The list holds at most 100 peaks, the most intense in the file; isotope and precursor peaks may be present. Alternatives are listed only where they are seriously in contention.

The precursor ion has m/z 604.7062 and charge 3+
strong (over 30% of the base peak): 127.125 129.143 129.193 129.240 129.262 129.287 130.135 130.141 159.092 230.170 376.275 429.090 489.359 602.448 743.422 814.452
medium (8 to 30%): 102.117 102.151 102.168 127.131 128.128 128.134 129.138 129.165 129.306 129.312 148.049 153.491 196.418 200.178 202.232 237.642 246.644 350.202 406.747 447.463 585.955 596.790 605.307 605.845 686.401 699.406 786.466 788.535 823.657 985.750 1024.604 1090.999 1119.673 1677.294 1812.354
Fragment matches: 376.275 is y1, 489.359 is y2, 602.448 is y3, 788.535 is y4, 686.401 is b4, 743.422 is b5, 814.452 is b6, 1024.604 is b8, 786.466 is a6, 159.092 is immonium W, 230.170 is whole tag, 127.125 is reporter ion, 127.131 is reporter ion, 128.128 is reporter ion, 128.134 is reporter ion, 129.138 is reporter ion, 129.143 is reporter ion, 130.135 is reporter ion, 130.141 is reporter ion
Candidate: [+229.1629]-ELVDGAPLWLLK[+229.1629]
Confidence in the match: very strong, 99%
Modifications: a TMT 6/10/11-plex tag on the N-terminus and a TMT 6/10/11-plex tag on K12; Molecular formula: C81[13C]8H144N16[15N]2O21; Monoisotopic mass: 1811.0963 Da; Precursor mass error: +0.3 ppm; Matched intensity: 52%; Backbone bonds with an ion: 7 of 11; Protein match: F-box protein 2 (Fbxo2, A0A8I6A9Y7); Protein's organism: Rattus norvegicus; Precursor neutral mass: 1811.097 Da; Order not shown by the fragments: E1-D4, P7-L8

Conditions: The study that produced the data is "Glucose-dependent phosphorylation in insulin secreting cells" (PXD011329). The sample was sourced from Rattus norvegicus. The protease here was trypsin. Measurements were performed with LTQ Orbitrap Elite as the instrument.